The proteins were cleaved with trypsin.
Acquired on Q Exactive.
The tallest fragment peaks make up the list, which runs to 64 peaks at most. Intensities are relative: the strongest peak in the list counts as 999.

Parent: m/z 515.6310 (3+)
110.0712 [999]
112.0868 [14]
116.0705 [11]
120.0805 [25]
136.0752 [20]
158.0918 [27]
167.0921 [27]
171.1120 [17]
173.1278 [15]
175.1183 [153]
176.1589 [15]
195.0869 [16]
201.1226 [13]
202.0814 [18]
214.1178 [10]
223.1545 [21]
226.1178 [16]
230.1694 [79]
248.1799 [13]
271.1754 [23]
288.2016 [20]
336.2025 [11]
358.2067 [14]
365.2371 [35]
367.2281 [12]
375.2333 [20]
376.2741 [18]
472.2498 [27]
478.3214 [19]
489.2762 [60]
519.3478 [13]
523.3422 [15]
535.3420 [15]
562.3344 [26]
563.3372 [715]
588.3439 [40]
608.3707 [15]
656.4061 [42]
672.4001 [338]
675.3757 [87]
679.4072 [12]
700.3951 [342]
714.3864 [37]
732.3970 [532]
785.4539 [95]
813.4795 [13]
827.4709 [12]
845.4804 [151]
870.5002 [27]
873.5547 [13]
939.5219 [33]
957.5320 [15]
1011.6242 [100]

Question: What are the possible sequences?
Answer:
- (tmt)-YLGHIGSVNSIR - almost certain

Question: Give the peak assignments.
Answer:
  110.07 H immonium
  112.09 R-17 immonium
  136.08 Y immonium
  158.09 y1-17
  167.09 int(GH-28)
  171.11 int(LG)
  173.13 int(SI-28)
  175.12 y1
  195.09 int(GH)
  201.12 int(SI)
  202.08 int(NS)
  214.12 int(VN)
  230.17 intact tag
  271.18 y2-17
  288.20 y2
  358.21 y3-17
  365.24 a1
  375.23 y3
  472.25 y4-17
  478.32 a2
  489.28 y4
  535.34 a3
  563.34 b3
  588.34 y5
  672.40 a4
  675.38 y6
  700.40 b4
  714.39 y7-18
  732.40 y7
  813.48 b5
  827.47 y8-18
  845.48 y8
  870.50 b6
  939.52 b7-18
  957.53 b7